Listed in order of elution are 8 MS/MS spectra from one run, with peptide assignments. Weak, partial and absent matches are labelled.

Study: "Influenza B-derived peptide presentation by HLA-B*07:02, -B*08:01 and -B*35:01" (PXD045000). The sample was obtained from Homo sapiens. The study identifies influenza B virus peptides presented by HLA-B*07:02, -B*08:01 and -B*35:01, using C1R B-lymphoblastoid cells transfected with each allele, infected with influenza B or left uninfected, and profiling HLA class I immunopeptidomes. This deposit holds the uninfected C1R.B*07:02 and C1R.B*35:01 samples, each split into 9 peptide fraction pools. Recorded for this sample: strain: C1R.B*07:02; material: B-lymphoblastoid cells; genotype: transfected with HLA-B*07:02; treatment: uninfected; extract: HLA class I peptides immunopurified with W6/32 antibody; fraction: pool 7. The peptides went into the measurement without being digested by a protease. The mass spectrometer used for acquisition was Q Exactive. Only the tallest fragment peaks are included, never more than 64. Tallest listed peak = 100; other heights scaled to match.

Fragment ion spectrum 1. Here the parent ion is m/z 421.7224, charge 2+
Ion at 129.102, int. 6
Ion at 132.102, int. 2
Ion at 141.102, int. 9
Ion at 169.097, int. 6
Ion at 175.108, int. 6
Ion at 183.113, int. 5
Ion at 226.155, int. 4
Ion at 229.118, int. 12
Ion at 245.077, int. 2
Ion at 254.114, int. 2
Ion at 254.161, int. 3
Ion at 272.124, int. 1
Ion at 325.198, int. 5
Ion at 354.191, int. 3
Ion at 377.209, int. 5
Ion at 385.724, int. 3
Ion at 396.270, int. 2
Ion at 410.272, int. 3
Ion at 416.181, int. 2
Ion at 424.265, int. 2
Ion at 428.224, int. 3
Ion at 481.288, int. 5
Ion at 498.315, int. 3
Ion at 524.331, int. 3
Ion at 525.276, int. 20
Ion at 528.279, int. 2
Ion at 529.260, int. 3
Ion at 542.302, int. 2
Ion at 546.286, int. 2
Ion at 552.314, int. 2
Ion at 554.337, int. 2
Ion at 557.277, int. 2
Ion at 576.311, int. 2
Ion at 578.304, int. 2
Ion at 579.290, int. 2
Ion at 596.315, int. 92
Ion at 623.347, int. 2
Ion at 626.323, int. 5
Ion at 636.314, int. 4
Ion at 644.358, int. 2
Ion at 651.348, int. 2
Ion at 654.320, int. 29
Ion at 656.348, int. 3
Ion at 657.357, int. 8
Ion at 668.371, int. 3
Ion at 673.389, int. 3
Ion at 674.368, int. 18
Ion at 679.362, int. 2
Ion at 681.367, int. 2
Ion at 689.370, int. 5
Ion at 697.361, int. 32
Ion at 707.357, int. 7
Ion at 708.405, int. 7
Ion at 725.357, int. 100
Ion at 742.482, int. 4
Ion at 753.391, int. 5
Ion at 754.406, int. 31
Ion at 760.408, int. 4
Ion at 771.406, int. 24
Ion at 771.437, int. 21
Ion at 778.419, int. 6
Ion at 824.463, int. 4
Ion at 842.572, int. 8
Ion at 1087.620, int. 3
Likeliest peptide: APRVGDEV
ID confidence: 90%
Alternative assignments: APRAEAEV (5%)
Mods: none; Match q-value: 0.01; Order not shown by the fragments: none
What each peak is for the first candidate: 141.102 -> a2+, 169.097 -> b2+, 229.118 -> y2-H2O+, 245.077 -> int. DE, 254.161 -> int. PR, 272.124 -> int. VGD, 325.198 -> b3+, 396.270 -> a4+, 424.265 -> b4+, 428.224 -> int. RVGD, 481.288 -> b5+, 525.276 -> int. PRVGD, 578.304 -> b6-H2O+, 579.290 -> b6-NH3+, 596.315 -> b6+, 654.320 -> int. PRVGDE, 697.361 -> a7+, 725.357 -> b7+, 753.391 -> y7-H2O+, 771.406 -> y7+

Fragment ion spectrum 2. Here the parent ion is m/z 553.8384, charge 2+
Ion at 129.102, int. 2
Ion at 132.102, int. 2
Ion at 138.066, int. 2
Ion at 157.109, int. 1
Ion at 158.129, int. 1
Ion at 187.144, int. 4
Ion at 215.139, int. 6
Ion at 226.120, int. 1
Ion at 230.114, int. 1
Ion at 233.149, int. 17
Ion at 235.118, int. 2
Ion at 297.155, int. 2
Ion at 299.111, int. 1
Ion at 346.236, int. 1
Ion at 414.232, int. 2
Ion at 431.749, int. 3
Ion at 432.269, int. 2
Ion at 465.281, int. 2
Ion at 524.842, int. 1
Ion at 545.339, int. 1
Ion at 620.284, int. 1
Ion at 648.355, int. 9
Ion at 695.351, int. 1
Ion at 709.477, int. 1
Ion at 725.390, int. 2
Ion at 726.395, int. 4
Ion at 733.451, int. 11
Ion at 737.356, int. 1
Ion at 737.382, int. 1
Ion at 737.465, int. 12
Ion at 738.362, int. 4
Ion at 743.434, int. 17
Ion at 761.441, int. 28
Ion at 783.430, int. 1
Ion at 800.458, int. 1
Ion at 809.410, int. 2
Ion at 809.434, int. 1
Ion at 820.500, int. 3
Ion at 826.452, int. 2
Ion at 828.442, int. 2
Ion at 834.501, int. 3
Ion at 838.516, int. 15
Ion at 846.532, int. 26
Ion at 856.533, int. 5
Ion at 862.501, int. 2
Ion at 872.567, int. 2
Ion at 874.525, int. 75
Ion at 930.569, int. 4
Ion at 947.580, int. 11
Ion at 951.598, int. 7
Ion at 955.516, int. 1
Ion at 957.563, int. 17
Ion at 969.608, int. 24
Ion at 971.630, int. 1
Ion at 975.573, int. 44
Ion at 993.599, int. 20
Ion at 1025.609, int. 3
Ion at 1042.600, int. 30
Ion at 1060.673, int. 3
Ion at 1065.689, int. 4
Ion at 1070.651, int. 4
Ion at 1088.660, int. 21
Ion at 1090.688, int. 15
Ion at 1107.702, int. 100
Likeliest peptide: HPREKIITI
ID confidence: 98%
Alternative assignments: -
Mods: none; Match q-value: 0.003; Order not shown by the fragments: R3-K5
What each peak is: 132.102 -> y1+, 215.139 -> y2-H2O+, 233.149 -> y2+, 235.118 -> b2+, 346.236 -> y3+, 648.355 -> b5+, 733.451 -> a6+, 737.465 -> int. PREKII, 743.434 -> b6-H2O+, 761.441 -> b6+, 846.532 -> a7+, 874.525 -> b7+, 947.580 -> a8+, 951.598 -> y8-H2O+, 957.563 -> b8-H2O+, 969.608 -> y8+, 975.573 -> b8+

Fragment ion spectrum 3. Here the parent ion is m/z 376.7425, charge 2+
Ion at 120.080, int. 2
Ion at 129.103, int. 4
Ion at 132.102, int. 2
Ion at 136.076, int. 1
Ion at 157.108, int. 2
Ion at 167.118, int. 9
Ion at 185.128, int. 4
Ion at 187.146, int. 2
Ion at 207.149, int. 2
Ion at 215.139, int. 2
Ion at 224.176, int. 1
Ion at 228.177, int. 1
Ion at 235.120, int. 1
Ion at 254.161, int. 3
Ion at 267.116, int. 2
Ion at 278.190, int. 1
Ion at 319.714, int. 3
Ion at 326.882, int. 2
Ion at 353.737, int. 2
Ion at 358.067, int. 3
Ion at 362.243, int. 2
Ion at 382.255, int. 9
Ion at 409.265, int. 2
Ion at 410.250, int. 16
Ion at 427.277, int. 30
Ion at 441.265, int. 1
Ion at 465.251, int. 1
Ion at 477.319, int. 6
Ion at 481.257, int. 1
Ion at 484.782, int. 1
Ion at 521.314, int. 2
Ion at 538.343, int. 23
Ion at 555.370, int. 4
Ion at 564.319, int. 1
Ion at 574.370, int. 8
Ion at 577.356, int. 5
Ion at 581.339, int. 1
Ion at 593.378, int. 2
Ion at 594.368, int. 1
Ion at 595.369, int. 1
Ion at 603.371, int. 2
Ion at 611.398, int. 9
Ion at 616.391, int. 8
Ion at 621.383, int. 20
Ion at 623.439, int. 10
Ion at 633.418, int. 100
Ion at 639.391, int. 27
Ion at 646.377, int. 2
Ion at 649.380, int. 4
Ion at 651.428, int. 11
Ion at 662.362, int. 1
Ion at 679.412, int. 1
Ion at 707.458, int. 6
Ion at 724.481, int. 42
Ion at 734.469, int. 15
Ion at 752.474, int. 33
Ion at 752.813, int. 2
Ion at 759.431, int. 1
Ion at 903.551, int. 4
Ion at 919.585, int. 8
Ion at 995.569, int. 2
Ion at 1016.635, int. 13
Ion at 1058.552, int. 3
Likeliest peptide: unidentified

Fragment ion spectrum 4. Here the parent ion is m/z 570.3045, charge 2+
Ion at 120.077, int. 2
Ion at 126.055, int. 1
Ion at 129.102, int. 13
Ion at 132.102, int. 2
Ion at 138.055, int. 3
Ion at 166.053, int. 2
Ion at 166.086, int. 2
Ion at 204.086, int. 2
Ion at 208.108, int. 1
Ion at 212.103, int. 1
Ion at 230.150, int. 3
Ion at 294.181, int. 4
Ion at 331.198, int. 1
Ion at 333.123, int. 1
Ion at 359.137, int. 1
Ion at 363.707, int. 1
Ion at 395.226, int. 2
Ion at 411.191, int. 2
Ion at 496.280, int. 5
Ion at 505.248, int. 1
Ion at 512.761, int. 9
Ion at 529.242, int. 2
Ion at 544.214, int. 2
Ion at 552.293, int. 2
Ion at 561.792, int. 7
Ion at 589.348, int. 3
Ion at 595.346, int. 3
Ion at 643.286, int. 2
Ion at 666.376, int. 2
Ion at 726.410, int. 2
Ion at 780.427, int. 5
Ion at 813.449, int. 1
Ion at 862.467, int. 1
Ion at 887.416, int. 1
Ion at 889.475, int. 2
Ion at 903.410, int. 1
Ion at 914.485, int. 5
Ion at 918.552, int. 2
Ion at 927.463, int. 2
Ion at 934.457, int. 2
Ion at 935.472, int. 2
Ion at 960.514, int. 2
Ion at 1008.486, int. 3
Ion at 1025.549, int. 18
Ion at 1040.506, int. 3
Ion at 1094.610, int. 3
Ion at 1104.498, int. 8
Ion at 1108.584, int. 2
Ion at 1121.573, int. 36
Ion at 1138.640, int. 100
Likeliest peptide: QPTSHMRLGL
ID confidence: 90%
Alternative assignments: -
Mods: none; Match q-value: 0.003; Order not shown by the fragments: Q1-P2, M6-G9
What each peak is: 132.102 -> y1+, 208.108 -> b2-H2O+, 363.707 -> y6++, 411.191 -> b7-NH3++, 561.792 -> precursor-NH3++, 589.348 -> y5+, 726.410 -> y6+, 813.449 -> y7+, 914.485 -> y8+, 934.457 -> b8-NH3+, 1008.486 -> b9+
Looks chimeric with: NPM(ox)NAVTTKF, charge 2, m/z 569.78; its peaks: 166.086 -> y1+, 212.103 -> b2+, 294.181 -> y2+, 359.137 -> b3+, 395.226 -> y3+, 496.280 -> y4+, 544.214 -> b5+, 595.346 -> y5+, 643.286 -> b6+, 780.427 -> y7+, 927.463 -> y8+

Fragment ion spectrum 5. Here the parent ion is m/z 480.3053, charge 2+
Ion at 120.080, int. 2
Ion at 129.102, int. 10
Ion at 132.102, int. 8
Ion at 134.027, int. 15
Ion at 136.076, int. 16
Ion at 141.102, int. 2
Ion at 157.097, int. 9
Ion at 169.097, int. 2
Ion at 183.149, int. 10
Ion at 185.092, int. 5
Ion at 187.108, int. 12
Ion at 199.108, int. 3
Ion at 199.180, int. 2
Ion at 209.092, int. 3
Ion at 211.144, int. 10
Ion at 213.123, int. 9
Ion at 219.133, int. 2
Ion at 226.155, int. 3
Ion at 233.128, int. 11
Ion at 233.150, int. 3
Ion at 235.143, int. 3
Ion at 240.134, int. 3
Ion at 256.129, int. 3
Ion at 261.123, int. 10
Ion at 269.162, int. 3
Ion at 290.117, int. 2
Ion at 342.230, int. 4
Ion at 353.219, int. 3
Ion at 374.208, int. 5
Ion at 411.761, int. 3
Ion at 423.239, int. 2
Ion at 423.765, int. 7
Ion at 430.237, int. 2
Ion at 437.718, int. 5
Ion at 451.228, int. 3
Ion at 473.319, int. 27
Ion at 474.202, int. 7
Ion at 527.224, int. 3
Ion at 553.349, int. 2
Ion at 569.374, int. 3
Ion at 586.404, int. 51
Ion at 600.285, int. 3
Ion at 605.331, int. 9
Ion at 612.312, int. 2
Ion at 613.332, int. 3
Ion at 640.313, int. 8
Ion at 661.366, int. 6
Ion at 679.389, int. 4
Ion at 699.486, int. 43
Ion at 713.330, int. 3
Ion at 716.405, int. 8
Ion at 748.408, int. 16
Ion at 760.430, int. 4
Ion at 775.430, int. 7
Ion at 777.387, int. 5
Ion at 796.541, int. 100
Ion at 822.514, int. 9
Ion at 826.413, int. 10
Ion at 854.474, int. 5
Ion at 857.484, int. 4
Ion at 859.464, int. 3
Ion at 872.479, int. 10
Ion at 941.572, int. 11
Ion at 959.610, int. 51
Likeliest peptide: YPIIGKRL
ID confidence: 95%
Alternative assignments: -
Mods: none; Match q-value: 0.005; Order not shown by the fragments: G5-R7
What each peak is: 132.102 -> y1+, 136.076 -> immonium Y, 183.149 -> int. PI-CO, 211.144 -> int. PI, 233.128 -> a2+, 261.123 -> b2+, 374.208 -> b3+, 473.319 -> y4+, 569.374 -> y5-NH3+, 586.404 -> y5+, 699.486 -> y6+, 796.541 -> y7+, 959.610 -> precursor+

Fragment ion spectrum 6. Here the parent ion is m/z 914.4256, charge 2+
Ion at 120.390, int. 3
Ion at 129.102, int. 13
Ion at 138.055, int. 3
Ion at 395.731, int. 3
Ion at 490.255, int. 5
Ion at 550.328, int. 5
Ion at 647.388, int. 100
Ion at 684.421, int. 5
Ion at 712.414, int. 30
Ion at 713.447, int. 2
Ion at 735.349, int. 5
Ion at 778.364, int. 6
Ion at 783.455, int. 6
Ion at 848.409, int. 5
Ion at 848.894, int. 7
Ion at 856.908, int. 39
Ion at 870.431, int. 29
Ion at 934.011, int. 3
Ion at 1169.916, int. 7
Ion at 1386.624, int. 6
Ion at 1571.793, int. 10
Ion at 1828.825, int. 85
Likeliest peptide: unknown

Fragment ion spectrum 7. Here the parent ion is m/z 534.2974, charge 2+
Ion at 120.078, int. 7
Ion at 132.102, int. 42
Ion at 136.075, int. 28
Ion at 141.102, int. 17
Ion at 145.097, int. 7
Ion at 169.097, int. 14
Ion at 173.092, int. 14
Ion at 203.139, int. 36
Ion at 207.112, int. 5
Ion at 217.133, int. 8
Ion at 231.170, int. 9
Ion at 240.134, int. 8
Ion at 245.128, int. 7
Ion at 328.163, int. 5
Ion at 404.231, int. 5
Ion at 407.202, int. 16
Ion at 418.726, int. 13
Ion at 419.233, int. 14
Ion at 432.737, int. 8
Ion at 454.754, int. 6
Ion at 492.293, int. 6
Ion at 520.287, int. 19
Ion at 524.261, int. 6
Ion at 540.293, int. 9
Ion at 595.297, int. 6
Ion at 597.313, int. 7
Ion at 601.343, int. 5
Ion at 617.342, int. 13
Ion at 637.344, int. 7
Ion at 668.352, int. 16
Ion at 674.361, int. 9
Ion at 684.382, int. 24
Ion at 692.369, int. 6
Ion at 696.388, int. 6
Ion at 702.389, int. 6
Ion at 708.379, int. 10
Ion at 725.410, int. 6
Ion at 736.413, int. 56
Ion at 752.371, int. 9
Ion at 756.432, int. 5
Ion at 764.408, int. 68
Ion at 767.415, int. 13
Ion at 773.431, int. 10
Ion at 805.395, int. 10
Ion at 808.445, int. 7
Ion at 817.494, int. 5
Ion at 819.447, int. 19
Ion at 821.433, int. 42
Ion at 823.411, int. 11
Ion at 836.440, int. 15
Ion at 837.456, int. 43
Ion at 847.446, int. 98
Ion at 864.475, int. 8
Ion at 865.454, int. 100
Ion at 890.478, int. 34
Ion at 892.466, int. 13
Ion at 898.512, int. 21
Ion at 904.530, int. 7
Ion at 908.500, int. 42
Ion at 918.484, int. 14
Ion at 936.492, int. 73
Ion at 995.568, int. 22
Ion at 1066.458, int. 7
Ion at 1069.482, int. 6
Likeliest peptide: YSRLPFTAL
ID confidence: 99%
Alternative assignments: -
Mods: none; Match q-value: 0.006; Order not shown by the fragments: none
What each peak is: 120.078 -> immonium F, 132.102 -> y1+, 136.075 -> immonium Y, 145.097 -> int. TA-CO, 173.092 -> int. TA, 203.139 -> y2+, 217.133 -> int. PF-CO, 245.128 -> int. PF, 407.202 -> b3+, 492.293 -> a4+, 520.287 -> b4+, 617.342 -> b5+, 736.413 -> a6+, 764.408 -> b6+, 817.494 -> y7+, 837.456 -> a7+, 847.446 -> b7-H2O+, 865.454 -> b7+, 904.530 -> y8+, 908.500 -> a8+, 918.484 -> b8-H2O+, 936.492 -> b8+
Looks chimeric with: APAAFHLQVL, charge 2, m/z 533.81; its peaks: 169.097 -> b2+, 231.170 -> y2+, 240.134 -> b3+, 595.297 -> b6+, 708.379 -> b7+, 836.440 -> b8+, 898.512 -> y8+, 995.568 -> y9+

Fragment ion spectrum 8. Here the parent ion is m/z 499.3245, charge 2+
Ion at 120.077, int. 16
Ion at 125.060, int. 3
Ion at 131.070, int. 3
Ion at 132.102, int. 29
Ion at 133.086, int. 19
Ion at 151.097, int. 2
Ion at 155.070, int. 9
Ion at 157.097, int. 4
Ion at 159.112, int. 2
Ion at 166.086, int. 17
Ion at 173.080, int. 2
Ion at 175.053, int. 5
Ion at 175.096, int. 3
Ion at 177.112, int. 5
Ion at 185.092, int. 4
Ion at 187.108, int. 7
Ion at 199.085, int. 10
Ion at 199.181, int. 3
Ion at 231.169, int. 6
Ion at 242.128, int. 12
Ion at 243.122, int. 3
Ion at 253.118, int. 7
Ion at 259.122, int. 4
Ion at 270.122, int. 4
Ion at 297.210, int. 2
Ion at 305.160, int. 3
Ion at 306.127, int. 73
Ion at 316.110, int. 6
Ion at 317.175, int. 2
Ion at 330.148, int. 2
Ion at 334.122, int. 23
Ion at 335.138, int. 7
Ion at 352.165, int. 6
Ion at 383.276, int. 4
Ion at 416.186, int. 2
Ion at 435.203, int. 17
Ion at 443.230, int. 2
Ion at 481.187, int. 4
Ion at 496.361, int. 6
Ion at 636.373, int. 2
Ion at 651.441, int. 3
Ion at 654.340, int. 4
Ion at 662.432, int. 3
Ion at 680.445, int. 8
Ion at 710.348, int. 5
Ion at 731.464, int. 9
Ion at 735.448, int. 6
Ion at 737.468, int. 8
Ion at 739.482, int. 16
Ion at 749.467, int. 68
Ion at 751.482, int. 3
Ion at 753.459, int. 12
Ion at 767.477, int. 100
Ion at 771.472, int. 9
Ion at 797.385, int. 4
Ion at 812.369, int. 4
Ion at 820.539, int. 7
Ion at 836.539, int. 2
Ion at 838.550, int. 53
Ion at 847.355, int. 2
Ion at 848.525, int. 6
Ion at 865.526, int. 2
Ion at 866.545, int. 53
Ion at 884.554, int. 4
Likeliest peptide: LLRLPSSVL
ID confidence: 99%
Alternative assignments: -
Mods: none; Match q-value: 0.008; Order not shown by the fragments: none
What each peak is: 132.102 -> y1+, 157.097 -> int. PS-CO, 159.112 -> int. SV-CO, 185.092 -> int. PS, 187.108 -> int. SV, 199.181 -> a2+, 231.169 -> y2+, 297.210 -> b5++, 383.276 -> b3+, 496.361 -> b4+, 662.432 -> b6-H2O+, 680.445 -> b6+, 739.482 -> a7+, 749.467 -> b7-H2O+, 753.459 -> y7-H2O+, 767.477 -> b7+, 771.472 -> y7+, 838.550 -> a8+, 866.545 -> b8+, 884.554 -> y8+